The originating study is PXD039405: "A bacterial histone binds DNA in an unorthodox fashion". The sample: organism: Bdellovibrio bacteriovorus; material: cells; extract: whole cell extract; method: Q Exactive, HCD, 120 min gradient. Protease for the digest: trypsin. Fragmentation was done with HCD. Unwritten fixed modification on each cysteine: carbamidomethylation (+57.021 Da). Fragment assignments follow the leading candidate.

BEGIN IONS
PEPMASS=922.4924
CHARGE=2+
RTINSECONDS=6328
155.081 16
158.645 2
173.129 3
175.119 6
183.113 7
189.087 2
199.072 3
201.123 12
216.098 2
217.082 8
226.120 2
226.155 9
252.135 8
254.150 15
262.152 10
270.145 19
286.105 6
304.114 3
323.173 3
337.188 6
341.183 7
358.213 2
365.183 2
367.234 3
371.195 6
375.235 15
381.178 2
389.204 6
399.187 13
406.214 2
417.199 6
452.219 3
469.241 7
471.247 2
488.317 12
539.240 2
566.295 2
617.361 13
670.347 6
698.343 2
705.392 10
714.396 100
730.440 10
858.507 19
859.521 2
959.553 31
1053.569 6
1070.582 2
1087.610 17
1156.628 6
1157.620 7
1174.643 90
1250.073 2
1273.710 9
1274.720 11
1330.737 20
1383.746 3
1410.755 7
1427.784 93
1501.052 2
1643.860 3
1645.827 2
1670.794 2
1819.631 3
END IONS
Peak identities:
175.119,y1
262.152,y2
375.235,y3
488.317,y4
617.361,y5
730.440,y6
858.507,y7
959.553,y8
1087.610,y9
1174.643,y10
1273.710,y11
1330.737,y12
1427.784,y13
714.396,y13++
1643.860,y15
201.123,b2
417.199,b4
670.347,b7
358.213,y3-NH3
1070.582,y9-NH3
1156.628,y10-H2O
1157.620,y10-NH3
1410.755,y13-NH3
705.392,y13-H2O++
183.113,b2-H2O
270.145,b3-H2O
399.187,b4-H2O
173.129,a2
389.204,a4
155.081,internal-PG
189.087,internal-SE-CO
199.072,internal-SE-H2O
216.098,internal-SQ
217.082,internal-SE
254.150,internal-PGV
286.105,internal-SSE-H2O
304.114,internal-SSE
341.183,internal-PGVS
371.195,internal-QLE
469.241,internal-PGVSQ
1274.720,y11 iso1
Leading candidate: LSSEPGVSQTQLEILSR
Confidence in the match: 0.99
Alternatives: none in contention
Mass error: +0.8 ppm
Bonds covered: 14 of 16
Species: Bdellovibrio bacteriovorus
Precursor neutral mass: 1842.970 Da